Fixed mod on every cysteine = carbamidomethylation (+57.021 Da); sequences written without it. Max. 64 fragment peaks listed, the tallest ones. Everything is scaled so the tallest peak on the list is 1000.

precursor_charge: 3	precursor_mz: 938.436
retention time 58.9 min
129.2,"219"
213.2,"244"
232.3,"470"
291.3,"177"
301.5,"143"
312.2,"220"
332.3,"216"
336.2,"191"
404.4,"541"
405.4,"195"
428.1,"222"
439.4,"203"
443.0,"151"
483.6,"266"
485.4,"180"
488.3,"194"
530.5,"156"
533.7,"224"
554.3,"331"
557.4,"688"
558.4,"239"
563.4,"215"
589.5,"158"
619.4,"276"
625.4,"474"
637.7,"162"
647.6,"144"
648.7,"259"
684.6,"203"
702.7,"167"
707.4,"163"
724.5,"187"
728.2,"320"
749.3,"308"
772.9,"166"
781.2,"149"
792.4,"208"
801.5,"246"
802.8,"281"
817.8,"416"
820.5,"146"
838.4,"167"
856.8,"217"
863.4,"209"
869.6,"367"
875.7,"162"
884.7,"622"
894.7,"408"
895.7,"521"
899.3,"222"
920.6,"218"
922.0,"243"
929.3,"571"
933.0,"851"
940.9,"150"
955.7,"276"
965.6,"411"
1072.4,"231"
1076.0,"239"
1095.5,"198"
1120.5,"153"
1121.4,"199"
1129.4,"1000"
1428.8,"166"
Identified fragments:
232.3: y2+
443.0: y8++
483.6: y4+
554.3: y5+
557.4: b5+
558.4: b5+ M+1
625.4: y6+
724.5: y7+
728.2: b13++
801.5: b14++
802.8: y14++
884.7: y8+
895.7: b8+
955.7: y9+
965.6: b17++
1129.4: y20++
Leading candidate: STRPDPQISLDDEFEQACVAANHGR
Conf.: 99%
Alternative assignments: none found
Modified residues: only the fixed ones; Theoretical neutral mass: 2812.2835 Da; Explained intensity: 36%; Backbone bonds with an ion: 12 of 24

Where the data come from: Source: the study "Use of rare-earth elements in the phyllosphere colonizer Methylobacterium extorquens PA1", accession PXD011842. The sample was sourced from Methylorubrum extorquens PA1. The sample: strain: PA1; material: bacterial cells. Enzymatic digestion was performed using trypsin. How were the spectra acquired? On Orbitrap Fusion, using HCD. Fragments were measured at unit resolution, so match them within 0.5 m/z.